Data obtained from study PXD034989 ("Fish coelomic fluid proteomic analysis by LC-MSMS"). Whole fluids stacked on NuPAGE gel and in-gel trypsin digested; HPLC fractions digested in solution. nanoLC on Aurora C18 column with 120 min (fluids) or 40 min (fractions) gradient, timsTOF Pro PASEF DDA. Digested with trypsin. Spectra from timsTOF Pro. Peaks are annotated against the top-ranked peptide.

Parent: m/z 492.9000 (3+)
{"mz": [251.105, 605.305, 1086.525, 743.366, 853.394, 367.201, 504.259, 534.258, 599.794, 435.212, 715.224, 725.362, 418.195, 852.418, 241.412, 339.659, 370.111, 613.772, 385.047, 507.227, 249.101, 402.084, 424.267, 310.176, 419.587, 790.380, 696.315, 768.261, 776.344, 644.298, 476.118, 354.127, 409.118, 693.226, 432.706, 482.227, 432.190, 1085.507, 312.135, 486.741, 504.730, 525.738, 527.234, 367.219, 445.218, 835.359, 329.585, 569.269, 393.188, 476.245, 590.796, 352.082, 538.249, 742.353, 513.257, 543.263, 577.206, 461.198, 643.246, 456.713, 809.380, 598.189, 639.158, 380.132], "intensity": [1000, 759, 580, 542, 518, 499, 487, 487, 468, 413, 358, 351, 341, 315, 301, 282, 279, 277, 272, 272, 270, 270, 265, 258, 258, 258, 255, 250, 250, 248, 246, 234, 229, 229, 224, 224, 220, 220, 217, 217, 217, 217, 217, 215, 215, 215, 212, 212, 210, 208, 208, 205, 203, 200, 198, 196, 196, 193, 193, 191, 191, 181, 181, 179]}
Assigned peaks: 251.105 -> a(2), 605.305 -> y(5), 853.394 -> y(7)-NH3, 367.201 -> y(3), 504.259 -> y(4), 534.258 -> y(9)-H2O²⁺, 599.794 -> y(10)²⁺, 852.418 -> y(7)-H2O, 310.176 -> y(2), 1085.507 -> y(9), 590.796 -> y(10)-H2O²⁺, 742.353 -> y(6), 543.263 -> y(9)²⁺
Candidates: {"DYLNTQHTHGYK": 0.99}
Precursor error: -0.8 ppm; Intensity explained: 30%; Bond coverage: 7 of 11; Order taken from the database: D1-Y2, N4-Q6, Y11-K12